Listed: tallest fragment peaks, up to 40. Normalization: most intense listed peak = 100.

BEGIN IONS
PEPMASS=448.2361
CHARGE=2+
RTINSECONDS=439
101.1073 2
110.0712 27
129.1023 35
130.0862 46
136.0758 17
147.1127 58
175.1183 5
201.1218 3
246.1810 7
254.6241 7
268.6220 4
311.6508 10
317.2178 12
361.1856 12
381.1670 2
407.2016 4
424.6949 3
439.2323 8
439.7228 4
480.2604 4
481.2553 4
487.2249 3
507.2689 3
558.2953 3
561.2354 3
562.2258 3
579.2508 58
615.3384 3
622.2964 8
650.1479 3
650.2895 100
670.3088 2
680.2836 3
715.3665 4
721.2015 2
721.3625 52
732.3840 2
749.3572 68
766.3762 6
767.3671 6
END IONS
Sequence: YSRGDAVK
Est. probability: 0.95
Mods: none
Formula: C38H62N12O13
Error: +1.9 ppm
Matched intensity: 81%
Bond coverage: 4 of 7
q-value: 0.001
Protein: Glycoside hydrolase family 31 (Amuc_1008, B2UQU9)
Observed mass: 894.458 Da
Order not fixed by the main ion series: Y1-R3, G4-D5
Fragment matches:
| m/z | ion |
|---|---|
| 650.2895 | b6 |
| 749.3572 | b7 |
| 147.1127 | y1 |
| 579.2508 | b5 |
| 721.3625 | a7 |
| 130.0862 | y1-17 |
| 129.1023 | y1-18 |
| 136.0758 | imm Y |
| 317.2178 | y3 |
| 622.2964 | a6 |
| 439.2323 | p-18^2 |
| 246.1810 | y2 |
| 439.7228 | p-17^2 |
| 407.2016 | b3 |
| 715.3665 | y7-17 |
| 562.2258 | b5-17 |
| 561.2354 | b5-18 |
| 101.1073 | imm K |

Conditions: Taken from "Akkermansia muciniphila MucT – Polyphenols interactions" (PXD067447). The material is from Akkermansia muciniphila ATCC BAA-835. Sample conditions: strain: MucT (ATCC BAA-835); material: cells; medium: basal medium; treatment: vehicle control; time: 21 h. Digestion enzyme: trypsin. Precursors were fragmented using HCD; instrument: Orbitrap Exploris 480.